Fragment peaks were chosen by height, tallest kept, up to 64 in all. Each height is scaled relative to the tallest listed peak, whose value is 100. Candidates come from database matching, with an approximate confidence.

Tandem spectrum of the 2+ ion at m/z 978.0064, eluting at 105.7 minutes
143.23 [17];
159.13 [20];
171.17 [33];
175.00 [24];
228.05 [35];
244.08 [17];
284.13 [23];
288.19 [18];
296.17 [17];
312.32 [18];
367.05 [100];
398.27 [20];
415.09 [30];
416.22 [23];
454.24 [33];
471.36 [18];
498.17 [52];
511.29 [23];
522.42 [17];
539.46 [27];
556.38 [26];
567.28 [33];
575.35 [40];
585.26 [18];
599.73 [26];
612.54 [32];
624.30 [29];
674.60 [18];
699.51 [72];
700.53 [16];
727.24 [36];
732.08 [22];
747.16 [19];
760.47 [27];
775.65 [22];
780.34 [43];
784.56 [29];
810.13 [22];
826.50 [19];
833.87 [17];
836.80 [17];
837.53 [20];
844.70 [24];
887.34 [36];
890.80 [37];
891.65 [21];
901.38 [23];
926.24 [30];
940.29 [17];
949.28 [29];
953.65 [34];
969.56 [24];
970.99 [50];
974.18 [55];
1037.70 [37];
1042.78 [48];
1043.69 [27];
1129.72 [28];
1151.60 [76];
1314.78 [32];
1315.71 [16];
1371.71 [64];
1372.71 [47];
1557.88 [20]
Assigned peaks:
m/z 175.00: y1 +R
m/z 699.51: y7
m/z 1042.78: y10 +PFV
m/z 1129.72: y11 +S
m/z 296.17: b3 +[Gln->pyro-Glu]-QIA
m/z 367.05: b4 +A
m/z 498.17: b5 +M
m/z 612.54: b7 +GG
m/z 727.24: b8 +D
m/z 826.50: b9 +V
m/z 228.05: y2-H2O
m/z 398.27: y4-H2O
m/z 585.26: y6-NH3
m/z 556.38: y11-H2O++
m/z 700.53: y7 13C
m/z 1043.69: y10 13C
Sequences that fit:
- [Gln->pyro-Glu]-QIAAMGGDVSPFVPSVVAAR (prob. 99%)
Modifications: cyclisation to pyroglutamate on the N-terminus | Elemental formula: C87H139N23O26S | Error: +0.0 ppm | Species: Methylorubrum extorquens | Order taken from the database: Q1-A3, P11-V13, P14-A19

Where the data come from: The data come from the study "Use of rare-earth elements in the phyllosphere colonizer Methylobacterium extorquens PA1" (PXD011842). The sample is from Methylorubrum extorquens PA1. The sample: strain: PA1; material: bacterial cells. Peptides were produced with trypsin as the protease. Instrument used: Orbitrap Fusion. Fragmentation used: HCD. Fragment masses are of low resolution, good to about 0.5 m/z.